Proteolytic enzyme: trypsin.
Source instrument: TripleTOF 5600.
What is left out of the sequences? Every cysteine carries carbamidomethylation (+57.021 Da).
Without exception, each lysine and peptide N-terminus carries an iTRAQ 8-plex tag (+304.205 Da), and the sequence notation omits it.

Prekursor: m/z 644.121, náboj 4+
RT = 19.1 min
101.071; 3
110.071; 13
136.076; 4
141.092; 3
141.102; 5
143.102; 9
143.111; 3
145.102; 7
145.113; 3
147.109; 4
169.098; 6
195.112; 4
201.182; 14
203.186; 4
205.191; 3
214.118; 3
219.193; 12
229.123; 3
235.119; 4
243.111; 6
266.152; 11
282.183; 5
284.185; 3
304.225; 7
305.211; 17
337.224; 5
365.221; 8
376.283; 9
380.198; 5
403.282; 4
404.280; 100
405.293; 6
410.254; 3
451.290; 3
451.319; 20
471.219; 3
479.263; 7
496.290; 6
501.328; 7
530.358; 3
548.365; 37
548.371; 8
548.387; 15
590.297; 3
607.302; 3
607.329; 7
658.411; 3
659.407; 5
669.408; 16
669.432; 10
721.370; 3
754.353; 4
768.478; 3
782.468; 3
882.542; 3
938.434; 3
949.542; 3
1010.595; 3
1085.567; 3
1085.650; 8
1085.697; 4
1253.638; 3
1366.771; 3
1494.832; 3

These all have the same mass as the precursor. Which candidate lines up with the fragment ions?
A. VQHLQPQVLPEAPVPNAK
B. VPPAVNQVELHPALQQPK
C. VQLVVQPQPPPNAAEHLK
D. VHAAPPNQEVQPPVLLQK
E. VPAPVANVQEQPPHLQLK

Candidate B.

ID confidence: 0.99
Annotation: 101.071 imm. Q | 110.071 imm. H | 266.152 PPA internal | 282.183 PAL internal | 305.211 tag ion | 365.221 PPAV internal | 376.283 a_1 | 404.280 b_1 | 451.319 y_1 | 471.219 NQVE internal | 479.263 VELH internal | 501.328 b_2 | 530.358 y_2-H2O | 548.371 y_2 | 659.407 y_3-NH3 | 669.432 b_4 | 768.478 b_5 | 782.468 y_11^2 | 882.542 b_6 | 949.542 b_15^2 | 1010.595 b_7 | 1085.650 y_7